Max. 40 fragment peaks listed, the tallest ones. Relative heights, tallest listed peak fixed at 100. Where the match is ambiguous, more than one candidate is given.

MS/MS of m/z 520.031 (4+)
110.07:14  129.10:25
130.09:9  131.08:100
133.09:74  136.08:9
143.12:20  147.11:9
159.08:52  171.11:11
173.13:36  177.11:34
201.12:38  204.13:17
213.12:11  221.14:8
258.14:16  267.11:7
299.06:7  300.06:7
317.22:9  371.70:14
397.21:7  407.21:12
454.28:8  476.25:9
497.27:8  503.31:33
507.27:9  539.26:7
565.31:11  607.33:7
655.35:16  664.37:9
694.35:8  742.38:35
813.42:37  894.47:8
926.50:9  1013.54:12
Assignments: y1 +K 147.11, y2 +G 204.13, y3 +L 317.22, y4 +H 454.28, y6 +SN 655.35, y7 +S 742.38, y7++ 371.70, y8 +A 813.42, y8++ 407.21, y9 +L 926.50, y10 +S 1013.54, y10++ 507.27, y17+++ 607.33, b2 +SA 159.08, b3 +V 258.14, b9++ 476.25, y1-H2O 129.10, y1-NH3 130.09, a2 131.08, AV-CO internal 143.12, AV internal 171.11, LS-CO internal 173.13, LS internal 201.12, imm. H 110.07
Call: SAVADKHELLSLASSNHLGK
Confidence: almost certain, 99%
Modifications: none; Calculated mass: 2076.0964 Da; Explained intensity: 68%; Cleavages seen: 12 of 19; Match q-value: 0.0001; Neutral mass: 2076.095 Da; Stretches of unproven order: S1-A2, A4-L9, S15-N16

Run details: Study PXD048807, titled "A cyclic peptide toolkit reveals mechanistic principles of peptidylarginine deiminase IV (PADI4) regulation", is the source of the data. The sample under study is from Mus musculus. Conditions of this sample: strain: E14 mouse embryonic stem cells; material: cell lysate; genotype: stable expression of human PADI4; extract: cyclic peptide pull-down. The proteins were cleaved with trypsin. The measurements used Q Exactive as the mass spectrometer and HCD for fragmentation.